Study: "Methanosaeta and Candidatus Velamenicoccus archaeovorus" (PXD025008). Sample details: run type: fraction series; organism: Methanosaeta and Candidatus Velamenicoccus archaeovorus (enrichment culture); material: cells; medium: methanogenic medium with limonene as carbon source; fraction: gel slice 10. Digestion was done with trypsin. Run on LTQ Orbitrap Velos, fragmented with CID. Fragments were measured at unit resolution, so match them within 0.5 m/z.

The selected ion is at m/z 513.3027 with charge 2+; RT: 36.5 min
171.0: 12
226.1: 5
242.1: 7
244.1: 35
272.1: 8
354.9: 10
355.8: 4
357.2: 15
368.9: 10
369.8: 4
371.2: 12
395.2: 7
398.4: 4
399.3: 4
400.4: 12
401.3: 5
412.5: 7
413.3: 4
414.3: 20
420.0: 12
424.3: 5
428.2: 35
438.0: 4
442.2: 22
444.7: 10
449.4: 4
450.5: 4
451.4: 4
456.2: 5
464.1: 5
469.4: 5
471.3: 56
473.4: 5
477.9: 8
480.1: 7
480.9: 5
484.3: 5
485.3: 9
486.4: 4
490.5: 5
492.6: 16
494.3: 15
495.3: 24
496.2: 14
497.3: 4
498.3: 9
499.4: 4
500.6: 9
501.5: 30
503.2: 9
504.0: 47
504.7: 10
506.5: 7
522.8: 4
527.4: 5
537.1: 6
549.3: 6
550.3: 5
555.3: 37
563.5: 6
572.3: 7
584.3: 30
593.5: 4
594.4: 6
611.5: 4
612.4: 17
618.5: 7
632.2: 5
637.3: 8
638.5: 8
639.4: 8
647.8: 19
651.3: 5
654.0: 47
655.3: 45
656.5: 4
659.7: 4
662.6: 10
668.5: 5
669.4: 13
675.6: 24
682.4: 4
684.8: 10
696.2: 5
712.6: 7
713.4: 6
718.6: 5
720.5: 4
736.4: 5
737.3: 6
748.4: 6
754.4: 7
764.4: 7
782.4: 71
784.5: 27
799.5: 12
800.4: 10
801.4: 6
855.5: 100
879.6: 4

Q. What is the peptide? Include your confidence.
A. AVAEALGGLPK
Probability correct: 0.99

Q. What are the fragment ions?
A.
855.5 → y9
782.4 → b9
471.3 → y5
504.0 → parent-H2O(2+)
655.3 → y7
555.3 → b6
244.1 → y2
428.2 → y9(2+)
584.3 → y6
784.5 → y8
442.2 → b5
414.3 → y4
612.4 → b7
357.2 → y3
669.4 → b8
371.2 → b4
171.0 → b2
764.4 → b9-H2O
242.1 → b3
424.3 → b5-H2O
226.1 → y2-H2O
651.3 → b8-H2O